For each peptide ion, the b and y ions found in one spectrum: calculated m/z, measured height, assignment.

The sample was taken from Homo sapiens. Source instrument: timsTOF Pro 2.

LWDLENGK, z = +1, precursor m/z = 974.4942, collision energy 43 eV
771.367(421) = b6+
675.331(561) = y6+
657.324(175) = b5+
560.304(999) = y5+
528.282(806) = b4+
447.220(666) = y4+
415.198(421) = b3+
300.171(964) = b2+

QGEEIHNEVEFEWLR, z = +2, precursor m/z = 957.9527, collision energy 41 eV
1358.649(620) = y10+
1221.590(413) = y9+
1165.512(999) = b10+
879.436(413) = y6+
694.315(620) = b6+
557.257(827) = b5+
474.282(517) = y3+
444.173(603) = b4+
315.130(740) = b3+
288.203(431) = y2+

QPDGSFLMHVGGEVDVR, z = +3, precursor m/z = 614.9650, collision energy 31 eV
1098.536(215) = y10+
967.496(157) = y9+
857.914(333) = y16++
830.437(268) = y8+
809.388(366) = y15++
751.875(268) = y14++
731.368(999) = y7+
723.364(255) = y13++
679.848(444) = y12++
674.347(157) = y6+
617.325(320) = y5+
606.314(496) = y11++
549.772(392) = y10++
488.283(424) = y4+
484.251(202) = y9++
274.187(353) = y2+

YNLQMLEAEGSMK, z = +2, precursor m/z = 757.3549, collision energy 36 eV
1123.512(175) = y10+
995.454(386) = y9+
864.413(175) = y8+
751.329(876) = y7+
622.286(683) = y6+
551.249(438) = y5+
519.256(929) = b4+
422.207(386) = y4+
391.198(999) = b3+
278.114(421) = b2+

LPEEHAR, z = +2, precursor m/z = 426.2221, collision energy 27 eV
738.353(472) = y6+
677.325(146) = b6+
641.300(999) = y5+
512.258(687) = y4+
383.215(201) = y3+

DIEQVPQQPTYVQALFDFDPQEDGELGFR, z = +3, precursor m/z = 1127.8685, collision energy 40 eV
1222.574(78) = y21++
1147.538(177) = y10+
1041.992(71) = y18++
1035.510(149) = b9+
938.458(149) = b8+
928.429(170) = y16++
836.368(312) = y14++
810.399(170) = b7+
793.384(85) = y7+
705.320(142) = y12++
682.341(156) = b6+
678.357(177) = y6+
631.786(326) = y11++
585.288(999) = b5+
574.273(439) = y10++
492.293(92) = y4+
486.219(404) = b4+
379.209(241) = y3+
358.161(418) = b3+
311.171(553) = y5++

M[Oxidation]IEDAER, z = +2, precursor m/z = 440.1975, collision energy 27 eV
732.352(270) = y6+
619.268(999) = y5+
505.196(48) = b4+
490.226(396) = y4+
390.169(188) = b3+
375.199(405) = y3+
304.162(314) = y2+
261.127(285) = b2+

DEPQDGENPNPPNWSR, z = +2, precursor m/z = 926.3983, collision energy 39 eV
1267.581(159) = y11+
1096.418(362) = b10+
1081.517(536) = y9+
982.375(174) = b9+
967.474(362) = y8+
885.322(362) = b8+
870.422(333) = y7+
771.279(507) = b7+
756.379(883) = y6+
659.326(782) = y5+
585.215(695) = b5+
470.188(898) = b4+
448.230(912) = y3+
342.130(622) = b3+
262.151(999) = y2+
245.077(912) = b2+

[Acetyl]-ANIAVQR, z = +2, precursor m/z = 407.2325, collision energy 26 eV
700.410(500) = y6+
586.367(601) = y5+
473.283(999) = y4+
412.219(188) = b4+
402.246(362) = y3+
341.182(87) = b3+
303.178(420) = y2+
228.098(362) = b2+

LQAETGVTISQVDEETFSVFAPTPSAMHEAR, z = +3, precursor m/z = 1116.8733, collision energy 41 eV
1554.235(481) = y29++
1218.560(301) = y22++
1167.557(180) = y11+
1096.520(156) = y10+
1000.531(253) = b10+
913.499(120) = b9+
824.401(433) = y15++
800.415(457) = b8+
714.335(530) = y6+
707.351(927) = y13++
699.367(325) = b7+
657.817(445) = y12++
600.299(313) = b6+
584.282(759) = y11++
548.764(662) = y10++
543.277(650) = b5+
442.230(265) = b4+
313.187(999) = b3+
242.150(530) = b2+

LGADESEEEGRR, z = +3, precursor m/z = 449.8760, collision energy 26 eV
862.401(94) = y7+
775.369(56) = y6+
646.327(56) = y5+
617.768(999) = y11++
589.258(332) = y10++
553.739(155) = y9++
496.226(437) = y8++
431.704(121) = y7++
388.242(195) = y3+
388.188(214) = y6++
357.177(110) = b4+
323.667(137) = y5++

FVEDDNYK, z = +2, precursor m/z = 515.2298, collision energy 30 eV
882.384(338) = y7+
783.316(999) = y6+
654.273(621) = y5+
539.246(607) = y4+
424.219(702) = y3+
310.176(688) = y2+
247.144(324) = b2+

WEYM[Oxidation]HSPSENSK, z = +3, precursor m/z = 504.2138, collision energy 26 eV
748.347(599) = y7+
662.777(262) = y11++
661.315(999) = y6+
598.256(737) = y10++
582.227(649) = b9++
564.262(524) = y5+
479.193(150) = b3+
477.230(749) = y4+
443.207(687) = y8++
348.188(624) = y3+